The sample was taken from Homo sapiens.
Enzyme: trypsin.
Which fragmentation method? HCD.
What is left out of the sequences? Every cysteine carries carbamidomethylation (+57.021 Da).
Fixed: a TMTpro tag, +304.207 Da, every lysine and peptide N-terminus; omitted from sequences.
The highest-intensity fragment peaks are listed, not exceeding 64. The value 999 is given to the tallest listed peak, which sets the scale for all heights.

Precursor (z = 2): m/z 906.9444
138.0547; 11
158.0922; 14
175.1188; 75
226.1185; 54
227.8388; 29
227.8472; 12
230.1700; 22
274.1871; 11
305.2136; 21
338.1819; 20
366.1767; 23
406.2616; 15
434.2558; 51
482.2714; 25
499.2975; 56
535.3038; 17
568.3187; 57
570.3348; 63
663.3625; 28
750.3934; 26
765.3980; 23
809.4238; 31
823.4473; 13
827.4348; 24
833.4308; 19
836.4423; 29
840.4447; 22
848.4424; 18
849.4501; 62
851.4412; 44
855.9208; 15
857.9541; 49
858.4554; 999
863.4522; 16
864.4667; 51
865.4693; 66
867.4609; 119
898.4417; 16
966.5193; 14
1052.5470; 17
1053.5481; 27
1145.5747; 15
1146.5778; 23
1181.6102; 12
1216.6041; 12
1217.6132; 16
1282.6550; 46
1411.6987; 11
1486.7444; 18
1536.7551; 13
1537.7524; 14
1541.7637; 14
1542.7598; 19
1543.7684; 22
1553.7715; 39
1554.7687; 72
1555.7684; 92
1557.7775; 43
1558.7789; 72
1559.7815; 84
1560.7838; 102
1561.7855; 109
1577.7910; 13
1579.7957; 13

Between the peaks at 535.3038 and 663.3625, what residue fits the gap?
A residue mass of 128.0586, that of glutamine (Q), matches the observed gap of 128.0587.

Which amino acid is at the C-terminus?
The residue is arginine (R).

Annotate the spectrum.
158.0922 [y1-NH3] | 175.1188 [y1] | 274.1871 [y2] | 305.2136 [tag ion] | 406.2616 [a1] | 434.2558 [b1] | 482.2714 [y4-NH3] | 499.2975 [y4] | 535.3038 [b2] | 570.3348 [y5] | 663.3625 [b3] | 750.3934 [b4] | 823.4473 [a5] | 833.4308 [b5-H2O] | 851.4412 [b5] | 857.9541 [parent-H3PO4^2+] | 864.4667 [y8-H3PO4] | 1052.5470 [y10-H3PO4] | 1145.5747 [b8-H3PO4] | 1216.6041 [b9-H3PO4] | 1217.6132 [b9-H3PO4 13C]

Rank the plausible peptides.
ETQSTPQS[+79.9663]APQVR - secure, 98%

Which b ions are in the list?
b1, b2, b3, b4 and b5.

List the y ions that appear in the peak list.
y1, y2, y4 and y5.

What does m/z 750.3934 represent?
What appears at m/z 750.3934 is b4, namely the first 4 residues (ETQS), charge 1+.